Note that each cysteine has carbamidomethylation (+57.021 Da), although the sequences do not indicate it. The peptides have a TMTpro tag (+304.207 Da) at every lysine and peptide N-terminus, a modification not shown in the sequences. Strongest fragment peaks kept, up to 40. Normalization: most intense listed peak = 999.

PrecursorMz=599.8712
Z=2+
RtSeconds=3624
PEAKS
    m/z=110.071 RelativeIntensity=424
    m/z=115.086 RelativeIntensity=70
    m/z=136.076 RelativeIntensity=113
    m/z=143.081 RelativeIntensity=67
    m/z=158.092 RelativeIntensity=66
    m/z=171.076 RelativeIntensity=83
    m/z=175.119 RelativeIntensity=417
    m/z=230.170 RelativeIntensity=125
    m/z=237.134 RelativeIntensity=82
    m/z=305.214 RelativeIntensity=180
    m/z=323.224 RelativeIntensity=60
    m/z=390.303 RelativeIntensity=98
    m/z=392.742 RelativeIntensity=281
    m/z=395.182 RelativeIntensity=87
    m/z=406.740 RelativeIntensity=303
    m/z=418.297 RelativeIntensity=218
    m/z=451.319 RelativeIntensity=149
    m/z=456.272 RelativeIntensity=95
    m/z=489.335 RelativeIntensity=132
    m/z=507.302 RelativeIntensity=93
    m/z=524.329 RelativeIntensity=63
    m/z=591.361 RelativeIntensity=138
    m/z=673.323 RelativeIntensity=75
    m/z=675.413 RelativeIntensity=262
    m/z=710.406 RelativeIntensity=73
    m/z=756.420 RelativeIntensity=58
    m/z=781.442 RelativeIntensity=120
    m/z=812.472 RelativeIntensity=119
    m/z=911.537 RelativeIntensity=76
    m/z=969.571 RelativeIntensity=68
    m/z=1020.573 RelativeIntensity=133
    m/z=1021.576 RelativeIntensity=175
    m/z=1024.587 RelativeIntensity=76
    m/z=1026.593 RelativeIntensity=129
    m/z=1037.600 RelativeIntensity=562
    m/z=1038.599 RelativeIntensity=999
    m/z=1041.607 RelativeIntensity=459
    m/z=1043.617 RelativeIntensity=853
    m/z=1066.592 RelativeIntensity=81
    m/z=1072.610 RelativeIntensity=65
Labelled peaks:
y1: 175.119
y4: 524.329
y5: 710.406
y6: 781.442
b1: 418.297
b2: 489.335
b3: 675.413
b4: 812.472
b4(2+): 406.740
b5: 911.537
b5(2+): 456.272
y1-17: 158.092
y4-17: 507.302
a1: 390.303
prec-17(2+): 591.361
internal-AWH: 395.182
imm. H: 110.071
intact tag: 305.214
Likeliest peptide: IAWHVIR
ID confidence: 0.99
Mods: only the fixed ones
Error: -2.4 ppm
Matched intensity: 38%
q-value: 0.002
Measured neutral mass: 1197.728 Da

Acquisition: The specimen is from Homo sapiens. Proteins were digested with trypsin. Instrument and fragmentation method: Orbitrap Exploris 480, HCD.